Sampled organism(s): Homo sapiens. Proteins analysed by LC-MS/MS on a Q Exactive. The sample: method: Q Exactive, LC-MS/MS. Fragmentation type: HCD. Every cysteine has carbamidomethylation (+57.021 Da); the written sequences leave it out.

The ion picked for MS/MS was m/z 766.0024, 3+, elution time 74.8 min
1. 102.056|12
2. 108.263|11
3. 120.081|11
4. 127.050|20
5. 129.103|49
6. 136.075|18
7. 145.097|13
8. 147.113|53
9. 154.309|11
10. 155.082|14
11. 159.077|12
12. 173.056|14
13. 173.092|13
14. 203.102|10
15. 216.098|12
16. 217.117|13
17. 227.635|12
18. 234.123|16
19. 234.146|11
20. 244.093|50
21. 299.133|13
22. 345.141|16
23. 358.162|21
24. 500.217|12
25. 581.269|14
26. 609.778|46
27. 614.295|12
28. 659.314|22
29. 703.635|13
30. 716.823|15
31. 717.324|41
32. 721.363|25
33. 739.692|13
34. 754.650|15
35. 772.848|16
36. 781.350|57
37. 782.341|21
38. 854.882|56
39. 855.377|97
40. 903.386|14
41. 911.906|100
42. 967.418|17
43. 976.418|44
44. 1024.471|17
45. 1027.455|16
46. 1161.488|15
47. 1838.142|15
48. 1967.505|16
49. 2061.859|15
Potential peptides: {"GDATENFEDVGHSTDAREMSK": 0.99}
Formula: C92H142N28O39S
Monoisotopic mass: 2294.9710 Da
Share of listed intensity explained: 69%
Protein: Cytochrome b5 (CYB5A, P00167)
Protein positions: 57-77
Organism: Homo sapiens
Precursor neutral mass: 2294.985 Da
Annotation:
| m/z | ion |
|---|---|
| 911.91 | y16++ |
| 855.38 | y15++ 13C |
| 781.35 | y14++ |
| 854.88 | y15++ |
| 147.11 | y1 |
| 244.09 | b3 |
| 129.10 | y1-H2O |
| 609.78 | y11++ |
| 976.42 | y17++ |
| 721.36 | y6 |
| 659.31 | y12++ |
| 967.42 | y17-H2O++ |
| 1024.47 | y9 |
| 345.14 | b4 |
| 716.82 | y13++ |
| 581.27 | y10++ |
| 173.06 | b2 |
| 155.08 | AT-H2O internal |
| 903.39 | y16-NH3++ |
| 145.10 | AT-CO internal |
| 217.12 | y2-NH3 |
| 173.09 | AT internal |
| 102.06 | imm E |
| 216.10 | a3 |
| 234.15 | y2 |
| 120.08 | imm F |